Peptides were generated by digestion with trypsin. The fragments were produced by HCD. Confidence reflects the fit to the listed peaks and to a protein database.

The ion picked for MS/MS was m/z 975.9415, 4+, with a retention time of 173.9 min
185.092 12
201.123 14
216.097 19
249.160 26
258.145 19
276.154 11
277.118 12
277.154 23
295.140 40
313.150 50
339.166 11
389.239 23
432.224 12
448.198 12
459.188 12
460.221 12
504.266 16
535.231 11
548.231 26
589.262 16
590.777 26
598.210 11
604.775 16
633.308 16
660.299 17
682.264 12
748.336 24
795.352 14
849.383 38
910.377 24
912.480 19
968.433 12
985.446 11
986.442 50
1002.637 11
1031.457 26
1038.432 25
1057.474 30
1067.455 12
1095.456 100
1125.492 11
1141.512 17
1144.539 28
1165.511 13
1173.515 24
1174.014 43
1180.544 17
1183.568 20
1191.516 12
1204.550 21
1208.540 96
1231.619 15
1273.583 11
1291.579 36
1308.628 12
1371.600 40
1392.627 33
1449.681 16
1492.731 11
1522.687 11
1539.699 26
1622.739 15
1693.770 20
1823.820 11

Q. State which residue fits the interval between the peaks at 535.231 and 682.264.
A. Spacing 147.033 -> methionine (M) with oxidation, residue mass 147.035.

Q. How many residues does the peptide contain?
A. It has 33 residues.

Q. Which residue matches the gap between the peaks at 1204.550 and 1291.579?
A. Observed 87.029, residue mass 87.032, matched to serine (S).

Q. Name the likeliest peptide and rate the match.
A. YFHSM[Oxidation]LDQGIYLAPSQFEAM[Oxidation]FTSFAHTDEDLEK
Chance of being right: 99%

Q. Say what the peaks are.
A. 276.154: y(2)+ +EK | 389.239: y(3)+ +L | 504.266: y(4)+ +D | 633.308: y(5)+ +E | 748.336: y(6)+ +D | 849.383: y(7)+ +T | 986.442: y(8)+ +H | 1057.474: y(9)+ +A | 1204.550: y(10)+ +F | 1291.579: y(11)+ +S | 1392.627: y(12)+ +T | 1539.699: y(13)+ +F | 1173.515: y(20)++ | 448.198: b(3)+ +YFH | 535.231: b(4)+ +S | 682.264: b(5)+ +M[Oxidation] | 795.352: b(6)+ +L | 910.377: b(7)+ +D | 1038.432: b(8)+ +Q | 1095.456: b(9)+ +G | 548.231: b(9)++ | 1208.540: b(10)+ +I | 604.775: b(10)++ | 1371.600: b(11)+ +Y | 258.145: y(2)-H2O+ | 968.433: y(8)-H2O+ | 1622.739: y(14)-CH4SO+ | 1693.770: y(15)-CH4SO+ | 1141.512: y(20)-CH4SO++ | 1031.457: b(9)-CH4SO+ | 1144.539: b(10)-CH4SO+ | 1191.516: b(10)-NH3+ | 1067.455: a(9)+ | 1180.544: a(10)+ | 185.092: int(PS) | 216.097: int(SQ) | 249.160: int(IY-CO) | 277.118: int(FE) | 277.154: int(IY) | 295.140: int(PSQ-H2O) | 313.150: int(PSQ) | 460.221: int(PSQF) | 589.262: int(PSQFE) | 660.299: int(PSQFEA) | 1174.014: y(20)++ isotope

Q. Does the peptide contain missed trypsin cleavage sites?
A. No.

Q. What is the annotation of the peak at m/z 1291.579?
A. m/z 1291.579, ion y(11)+, the last 11 residues (SFAHTDEDLEK), charge 1+.

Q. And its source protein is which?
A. Glutamate-1-semialdehyde 2,1-aminomutase (hemL, Q8KAQ7), residues 385 to 417.